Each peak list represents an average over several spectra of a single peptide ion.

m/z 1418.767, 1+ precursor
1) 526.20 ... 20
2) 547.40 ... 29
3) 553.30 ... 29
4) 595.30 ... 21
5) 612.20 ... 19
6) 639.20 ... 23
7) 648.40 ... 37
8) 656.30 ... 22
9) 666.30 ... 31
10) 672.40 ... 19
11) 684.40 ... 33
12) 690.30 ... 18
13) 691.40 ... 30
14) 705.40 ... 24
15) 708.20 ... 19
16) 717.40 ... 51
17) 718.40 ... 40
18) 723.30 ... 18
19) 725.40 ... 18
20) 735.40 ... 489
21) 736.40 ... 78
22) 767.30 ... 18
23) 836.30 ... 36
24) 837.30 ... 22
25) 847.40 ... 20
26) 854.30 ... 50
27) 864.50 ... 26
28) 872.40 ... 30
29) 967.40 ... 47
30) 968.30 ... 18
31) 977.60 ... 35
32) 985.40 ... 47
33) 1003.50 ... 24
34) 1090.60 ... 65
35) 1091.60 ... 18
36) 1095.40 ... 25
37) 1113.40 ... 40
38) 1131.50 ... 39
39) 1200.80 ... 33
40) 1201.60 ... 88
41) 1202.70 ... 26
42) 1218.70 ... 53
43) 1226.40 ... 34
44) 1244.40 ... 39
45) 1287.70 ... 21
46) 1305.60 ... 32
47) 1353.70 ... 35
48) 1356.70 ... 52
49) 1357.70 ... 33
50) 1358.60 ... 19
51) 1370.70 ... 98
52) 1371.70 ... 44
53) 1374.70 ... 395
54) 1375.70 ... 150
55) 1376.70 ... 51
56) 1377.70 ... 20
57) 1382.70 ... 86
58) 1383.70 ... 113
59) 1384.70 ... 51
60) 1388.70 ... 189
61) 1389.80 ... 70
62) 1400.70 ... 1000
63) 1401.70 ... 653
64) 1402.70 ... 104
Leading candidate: LSQLLESTMQIR, 0.99
Formula: C60H107N17O20S | Matched intensity: 33% | Residues whose order the peaks leave open: L1-E6, S7-R12
Peak annotations:
735.40: y6
1201.60: y10-NH3
1400.70: precursor-H2O
736.40: y6 13C
1202.70: y10-NH3 13C

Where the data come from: In terms of species, the sample is from Gallus gallus. For these spectra the fragmentation method was CID. Low-resolution MS/MS; allow 0.5 m/z on fragment masses.